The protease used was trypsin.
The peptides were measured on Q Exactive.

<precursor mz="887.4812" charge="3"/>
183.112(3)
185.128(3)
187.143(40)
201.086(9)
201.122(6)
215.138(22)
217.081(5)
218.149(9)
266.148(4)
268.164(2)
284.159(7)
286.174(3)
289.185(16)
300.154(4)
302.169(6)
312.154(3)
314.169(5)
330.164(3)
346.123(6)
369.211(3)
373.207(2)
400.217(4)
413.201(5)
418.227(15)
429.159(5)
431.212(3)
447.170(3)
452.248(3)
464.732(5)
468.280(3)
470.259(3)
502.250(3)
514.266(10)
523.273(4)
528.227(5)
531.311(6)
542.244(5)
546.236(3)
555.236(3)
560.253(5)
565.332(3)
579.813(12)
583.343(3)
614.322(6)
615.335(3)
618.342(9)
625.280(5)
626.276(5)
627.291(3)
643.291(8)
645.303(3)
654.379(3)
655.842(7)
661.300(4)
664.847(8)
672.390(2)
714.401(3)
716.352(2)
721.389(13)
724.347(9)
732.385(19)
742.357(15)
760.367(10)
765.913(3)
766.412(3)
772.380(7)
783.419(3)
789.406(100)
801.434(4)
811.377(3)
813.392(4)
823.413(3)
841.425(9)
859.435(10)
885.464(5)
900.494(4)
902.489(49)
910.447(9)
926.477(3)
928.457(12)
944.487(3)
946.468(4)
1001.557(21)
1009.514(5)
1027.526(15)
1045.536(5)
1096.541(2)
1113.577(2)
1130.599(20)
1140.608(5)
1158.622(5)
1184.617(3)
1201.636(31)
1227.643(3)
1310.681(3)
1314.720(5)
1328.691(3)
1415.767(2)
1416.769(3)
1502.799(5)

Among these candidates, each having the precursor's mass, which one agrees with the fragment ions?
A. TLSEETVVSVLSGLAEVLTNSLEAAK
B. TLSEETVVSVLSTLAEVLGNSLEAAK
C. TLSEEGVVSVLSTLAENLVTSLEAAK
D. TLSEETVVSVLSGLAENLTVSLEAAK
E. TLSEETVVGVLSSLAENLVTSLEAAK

B = TLSEETVVSVLSTLAEVLGNSLEAAK. b and y ions matched to peaks: 18 for A, 24 for B, 12 for C, 17 for D and 13 for E.

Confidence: 99%
Assignments: 218.15 = y2, 289.19 = y3, 418.23 = y4, 531.31 = y5, 618.34 = y6, 732.39 = y7, 789.41 = y8, 902.49 = y9, 1001.56 = y10, 1130.60 = y11, 1201.64 = y12, 1314.72 = y13, 1415.77 = y14, 1502.80 = y15, 215.14 = b2, 302.17 = b3, 431.21 = b4, 560.25 = b5, 661.30 = b6, 760.37 = b7, 859.44 = b8, 946.47 = b9, 1045.54 = b10, 1158.62 = b11, 201.12 = y2-NH3, 400.22 = y4-H2O, 772.38 = y8-NH3, 885.46 = y9-NH3, 1113.58 = y11-NH3, 1184.62 = y12-NH3, 284.16 = b3-H2O, 413.20 = b4-H2O, 542.24 = b5-H2O, 643.29 = b6-H2O, 742.36 = b7-H2O, 841.43 = b8-H2O, 928.46 = b9-H2O, 1027.53 = b10-H2O, 1140.61 = b11-H2O, 1227.64 = b12-H2O, 1328.69 = b13-H2O, 187.14 = a2, 185.13 = internal LA, 201.09 = internal AE, 217.08 = internal SE, 268.16 = internal VVS-H2O, 286.17 = internal VVS, 300.15 = internal AEV, 312.15 = internal LSE-H2O, 314.17 = internal LAE, 330.16 = internal LSE, 346.12 = internal SEE, 373.21 = internal STLA, 447.17 = internal SEET, 1416.77 = y14 13C